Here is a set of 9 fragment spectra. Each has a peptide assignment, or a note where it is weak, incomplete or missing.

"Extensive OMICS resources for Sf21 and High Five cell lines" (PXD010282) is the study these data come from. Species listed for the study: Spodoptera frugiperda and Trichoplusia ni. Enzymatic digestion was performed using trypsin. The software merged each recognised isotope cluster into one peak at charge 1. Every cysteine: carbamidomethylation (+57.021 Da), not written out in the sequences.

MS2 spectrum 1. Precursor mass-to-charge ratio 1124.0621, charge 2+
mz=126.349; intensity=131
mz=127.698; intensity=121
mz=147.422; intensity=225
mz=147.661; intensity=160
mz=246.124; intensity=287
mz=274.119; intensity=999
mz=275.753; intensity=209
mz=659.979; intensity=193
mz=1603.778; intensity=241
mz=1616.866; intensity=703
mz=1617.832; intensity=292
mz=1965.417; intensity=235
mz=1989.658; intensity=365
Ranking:
- SWLEDPGVEEFEGLNLTALK: 60%
Observed mass: 2246.110 Da
Peak annotations: a(2) (246.124) | b(2) (274.119) | y(15) (1616.866)

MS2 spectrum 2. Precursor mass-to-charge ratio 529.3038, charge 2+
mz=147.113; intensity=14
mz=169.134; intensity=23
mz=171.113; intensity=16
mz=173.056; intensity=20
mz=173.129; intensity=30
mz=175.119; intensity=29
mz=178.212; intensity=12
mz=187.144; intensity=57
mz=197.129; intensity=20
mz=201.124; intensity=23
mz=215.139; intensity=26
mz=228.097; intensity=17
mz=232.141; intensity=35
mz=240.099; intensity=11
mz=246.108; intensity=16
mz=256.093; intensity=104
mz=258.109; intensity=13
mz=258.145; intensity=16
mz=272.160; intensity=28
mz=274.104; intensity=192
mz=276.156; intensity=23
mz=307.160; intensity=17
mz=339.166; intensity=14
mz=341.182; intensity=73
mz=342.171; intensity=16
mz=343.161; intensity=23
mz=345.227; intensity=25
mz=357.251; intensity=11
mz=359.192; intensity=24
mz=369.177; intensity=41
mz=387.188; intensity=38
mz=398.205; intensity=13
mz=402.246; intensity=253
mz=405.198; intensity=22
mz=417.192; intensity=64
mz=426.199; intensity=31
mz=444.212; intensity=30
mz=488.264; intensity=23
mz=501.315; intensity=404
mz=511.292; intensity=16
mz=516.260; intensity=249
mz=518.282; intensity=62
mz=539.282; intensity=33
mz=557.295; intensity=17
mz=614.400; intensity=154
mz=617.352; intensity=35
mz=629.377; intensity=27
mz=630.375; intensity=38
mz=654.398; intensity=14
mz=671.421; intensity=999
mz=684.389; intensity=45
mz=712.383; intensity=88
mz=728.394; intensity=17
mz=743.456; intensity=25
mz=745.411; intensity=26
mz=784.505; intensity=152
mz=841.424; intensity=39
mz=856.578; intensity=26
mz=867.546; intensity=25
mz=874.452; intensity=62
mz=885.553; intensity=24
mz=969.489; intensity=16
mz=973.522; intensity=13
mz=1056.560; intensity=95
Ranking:
- GDTLGIVGLGR: 99%
Observed mass: 1056.593 Da
Peak annotations: LG internal (171.113) | b(2) (173.056) | y(1) (175.119) | TL-28 internal (187.144) | TL-18 internal (197.129) | TL internal (215.139) | y(2) (232.141) | a(3) (246.108) | b(3)-18 (256.093) | TLG internal (272.160) | b(3) (274.104) | y(3) (345.227) | a(4) (359.192) | b(4)-18 (369.177) | b(4) (387.188) | y(4) (402.246) | b(5)-18 (426.199) | b(5) (444.212) | y(5) (501.315) | b(6)-18 (539.282) | b(6) (557.295) | y(6) (614.400) | y(7)-17 (654.398) | y(7) (671.421) | y(8) (784.505) | y(9)-18 (867.546) | y(9) (885.553)

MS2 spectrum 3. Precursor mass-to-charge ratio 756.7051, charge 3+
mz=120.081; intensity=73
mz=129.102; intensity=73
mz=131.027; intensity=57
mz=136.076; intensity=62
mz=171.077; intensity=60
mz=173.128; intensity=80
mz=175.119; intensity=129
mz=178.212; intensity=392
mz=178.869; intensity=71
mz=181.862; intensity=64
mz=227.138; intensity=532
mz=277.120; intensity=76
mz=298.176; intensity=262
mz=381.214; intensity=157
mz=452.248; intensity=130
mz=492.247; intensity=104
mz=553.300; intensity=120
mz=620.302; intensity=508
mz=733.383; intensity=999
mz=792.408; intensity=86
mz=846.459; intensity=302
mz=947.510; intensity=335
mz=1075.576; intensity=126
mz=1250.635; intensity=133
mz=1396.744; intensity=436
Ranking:
- (+42.01)-ALATATATM(+15.99)ESSQTLIQTESR: 90%
Organism: Trichoplusia ni
Observed mass: 2267.093 Da
Peak annotations: y(1) (175.119) | b(2) (227.138) | b(3) (298.176) | b(4)-18 (381.214) | b(5)-18 (452.248) | y(4) (492.247) | b(6)-18 (553.300) | y(5) (620.302) | y(6) (733.383) | y(7) (846.459) | y(8) (947.510) | y(9) (1075.576)

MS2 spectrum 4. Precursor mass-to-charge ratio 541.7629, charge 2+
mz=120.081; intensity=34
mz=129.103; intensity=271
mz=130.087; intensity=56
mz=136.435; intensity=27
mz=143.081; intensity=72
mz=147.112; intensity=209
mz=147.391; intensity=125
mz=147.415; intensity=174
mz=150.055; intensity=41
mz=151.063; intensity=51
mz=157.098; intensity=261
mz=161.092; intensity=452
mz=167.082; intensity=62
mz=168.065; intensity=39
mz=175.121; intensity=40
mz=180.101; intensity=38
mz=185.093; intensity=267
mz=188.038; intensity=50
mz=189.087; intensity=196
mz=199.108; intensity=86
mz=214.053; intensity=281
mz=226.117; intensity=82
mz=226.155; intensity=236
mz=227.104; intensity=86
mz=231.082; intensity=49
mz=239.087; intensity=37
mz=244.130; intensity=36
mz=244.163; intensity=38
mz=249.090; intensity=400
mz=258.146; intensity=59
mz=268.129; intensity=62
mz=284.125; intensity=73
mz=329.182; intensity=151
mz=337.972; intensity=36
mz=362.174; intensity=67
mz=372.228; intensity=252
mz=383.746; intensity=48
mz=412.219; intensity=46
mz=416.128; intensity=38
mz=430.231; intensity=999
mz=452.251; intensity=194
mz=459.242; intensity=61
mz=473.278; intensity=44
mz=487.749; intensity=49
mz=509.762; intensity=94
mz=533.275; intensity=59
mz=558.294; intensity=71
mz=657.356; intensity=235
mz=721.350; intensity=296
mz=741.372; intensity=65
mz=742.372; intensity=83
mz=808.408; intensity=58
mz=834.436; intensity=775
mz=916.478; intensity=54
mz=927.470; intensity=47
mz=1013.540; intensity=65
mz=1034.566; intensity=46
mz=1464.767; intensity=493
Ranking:
- TM(+15.99)LYQPGEK: 99%
Observed mass: 1081.511 Da
Peak annotations: y(1)-18 (129.103) | y(1)-17 (130.087) | y(1) (147.112) | b(2)-64 (185.093) | b(2)-18 (231.082) | b(2) (249.090) | y(2)-18 (258.146) | PGE internal (284.125) | b(3) (362.174) | y(4)-18 (412.219) | y(4) (430.231) | prec-64(2+) (509.762) | y(6) (721.350) | y(7) (834.436)

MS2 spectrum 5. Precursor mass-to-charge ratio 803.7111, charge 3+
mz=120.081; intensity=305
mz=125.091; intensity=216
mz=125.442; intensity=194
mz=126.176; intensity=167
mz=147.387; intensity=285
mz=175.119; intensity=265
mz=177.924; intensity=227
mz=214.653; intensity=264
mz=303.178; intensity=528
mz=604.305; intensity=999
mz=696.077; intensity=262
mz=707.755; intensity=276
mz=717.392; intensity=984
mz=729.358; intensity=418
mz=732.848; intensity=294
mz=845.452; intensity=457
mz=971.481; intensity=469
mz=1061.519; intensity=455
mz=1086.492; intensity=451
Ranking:
- RKVDDDLEDFDSEQLTAEQR: 90%
Organism: Trichoplusia ni
Observed mass: 2408.111 Da
Peak annotations: immonium F (120.081) | y(1) (175.119) | y(2) (303.178) | y(5) (604.305) | y(6) (717.392) | b(6) (729.358) | y(7) (845.452) | b(8) (971.481) | y(9) (1061.519) | b(9) (1086.492)

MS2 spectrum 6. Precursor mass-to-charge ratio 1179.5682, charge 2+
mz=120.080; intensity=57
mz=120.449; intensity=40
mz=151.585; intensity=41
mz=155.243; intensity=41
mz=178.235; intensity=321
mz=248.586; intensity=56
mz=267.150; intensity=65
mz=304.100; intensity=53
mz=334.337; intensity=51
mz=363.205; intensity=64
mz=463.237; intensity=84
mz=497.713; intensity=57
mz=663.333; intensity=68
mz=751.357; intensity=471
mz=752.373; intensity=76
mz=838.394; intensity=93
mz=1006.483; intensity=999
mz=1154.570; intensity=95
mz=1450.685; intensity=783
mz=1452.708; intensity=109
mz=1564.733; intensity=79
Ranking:
- FFAESVINPEAFPASPAESYGK: 60%
Observed mass: 2357.122 Da
Peak annotations: immonium F (120.080) | a(2) (267.150) | y(7) (751.357) | y(8) (838.394) | y(10) (1006.483) | y(14) (1450.685) | y(15) (1564.733)

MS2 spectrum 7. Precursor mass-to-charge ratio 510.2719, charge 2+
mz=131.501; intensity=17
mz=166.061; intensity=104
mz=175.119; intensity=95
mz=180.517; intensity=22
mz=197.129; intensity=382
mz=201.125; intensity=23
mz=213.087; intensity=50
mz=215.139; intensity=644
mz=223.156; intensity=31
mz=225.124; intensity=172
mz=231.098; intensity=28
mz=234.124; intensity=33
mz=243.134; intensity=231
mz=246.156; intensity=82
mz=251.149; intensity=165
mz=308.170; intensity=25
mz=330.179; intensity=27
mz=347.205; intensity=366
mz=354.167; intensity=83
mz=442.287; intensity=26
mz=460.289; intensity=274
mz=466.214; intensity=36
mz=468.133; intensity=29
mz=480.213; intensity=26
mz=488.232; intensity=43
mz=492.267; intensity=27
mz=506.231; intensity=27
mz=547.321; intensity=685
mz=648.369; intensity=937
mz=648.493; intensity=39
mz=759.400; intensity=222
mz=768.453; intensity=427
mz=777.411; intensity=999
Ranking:
- ELETSLTAR: 99%
Observed mass: 1018.529 Da
Peak annotations: y(1) (175.119) | SL internal (201.125) | ET-18 internal (213.087) | a(2) (215.139) | b(2)-18 (225.124) | ET internal (231.098) | b(2) (243.134) | y(2) (246.156) | y(3)-17 (330.179) | y(3) (347.205) | b(3)-18 (354.167) | y(4) (460.289) | y(5) (547.321) | y(6) (648.369) | y(7)-18 (759.400) | y(7) (777.411)

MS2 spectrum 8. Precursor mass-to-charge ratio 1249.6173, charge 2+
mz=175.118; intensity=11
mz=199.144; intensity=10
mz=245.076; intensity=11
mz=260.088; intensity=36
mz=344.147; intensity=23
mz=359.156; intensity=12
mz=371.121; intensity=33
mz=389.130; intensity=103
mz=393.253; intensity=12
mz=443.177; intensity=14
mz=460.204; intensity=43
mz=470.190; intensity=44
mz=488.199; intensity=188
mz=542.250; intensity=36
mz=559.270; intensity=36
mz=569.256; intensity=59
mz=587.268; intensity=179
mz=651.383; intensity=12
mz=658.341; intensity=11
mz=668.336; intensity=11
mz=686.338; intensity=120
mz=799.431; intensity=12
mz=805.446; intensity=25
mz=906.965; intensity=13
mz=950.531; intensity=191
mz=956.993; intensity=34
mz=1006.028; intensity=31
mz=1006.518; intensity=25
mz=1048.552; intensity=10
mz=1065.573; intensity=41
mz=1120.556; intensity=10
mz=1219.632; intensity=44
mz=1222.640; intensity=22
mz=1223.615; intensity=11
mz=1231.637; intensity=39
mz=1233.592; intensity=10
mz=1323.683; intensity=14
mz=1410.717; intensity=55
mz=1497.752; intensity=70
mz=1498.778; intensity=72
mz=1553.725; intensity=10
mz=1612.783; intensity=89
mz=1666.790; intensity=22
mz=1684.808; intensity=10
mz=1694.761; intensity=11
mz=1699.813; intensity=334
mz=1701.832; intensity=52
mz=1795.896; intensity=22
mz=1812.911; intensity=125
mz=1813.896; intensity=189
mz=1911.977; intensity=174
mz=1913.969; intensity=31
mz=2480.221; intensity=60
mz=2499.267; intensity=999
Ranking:
- SGDEVVVISDSSTSSSRPSVEFVK: 99%
Organism: Trichoplusia ni
Observed mass: 2497.220 Da
Peak annotations: VV internal (199.144) | DE internal (245.076) | b(3) (260.088) | DEV internal (344.147) | b(4)-18 (371.121) | b(4) (389.130) | y(3) (393.253) | a(5) (460.204) | b(5)-18 (470.190) | b(5) (488.199) | a(6) (559.270) | b(6)-18 (569.256) | b(6) (587.268) | a(7) (658.341) | b(7)-18 (668.336) | b(7) (686.338) | b(8) (799.431) | y(7) (805.446) | y(17)(2+) (906.965) | y(19)(2+) (1006.028) | y(11) (1222.640) | y(12) (1323.683) | y(13) (1410.717) | y(14) (1497.752) | y(15) (1612.783) | y(16) (1699.813) | y(17)-17 (1795.896) | y(17) (1812.911) | y(18) (1911.977)

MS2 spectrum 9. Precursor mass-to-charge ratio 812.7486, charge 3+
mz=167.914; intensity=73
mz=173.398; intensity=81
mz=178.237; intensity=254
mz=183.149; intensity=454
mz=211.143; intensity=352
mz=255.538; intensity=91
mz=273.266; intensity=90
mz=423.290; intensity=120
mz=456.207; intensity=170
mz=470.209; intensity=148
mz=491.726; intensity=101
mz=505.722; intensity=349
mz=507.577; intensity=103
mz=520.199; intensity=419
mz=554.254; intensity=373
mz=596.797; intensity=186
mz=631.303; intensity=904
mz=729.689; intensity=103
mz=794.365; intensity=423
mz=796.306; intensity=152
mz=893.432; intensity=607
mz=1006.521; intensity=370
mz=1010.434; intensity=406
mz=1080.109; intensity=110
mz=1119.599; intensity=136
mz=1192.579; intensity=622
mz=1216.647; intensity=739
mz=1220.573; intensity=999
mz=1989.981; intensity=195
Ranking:
- GFNDDRPHAPIPLIVYPNSGEK: 90%
Organism: Trichoplusia ni
Observed mass: 2435.224 Da
Peak annotations: PI-28 internal (183.149) | PI internal (211.143) | b(8)(2+) (470.209) | b(9)(2+) (505.722) | b(10)(2+) (554.254) | y(6) (631.303) | y(7) (794.365) | y(8) (893.432) | y(9) (1006.521) | b(9) (1010.434) | y(10) (1119.599) | a(11) (1192.579) | y(11) (1216.647) | b(11) (1220.573)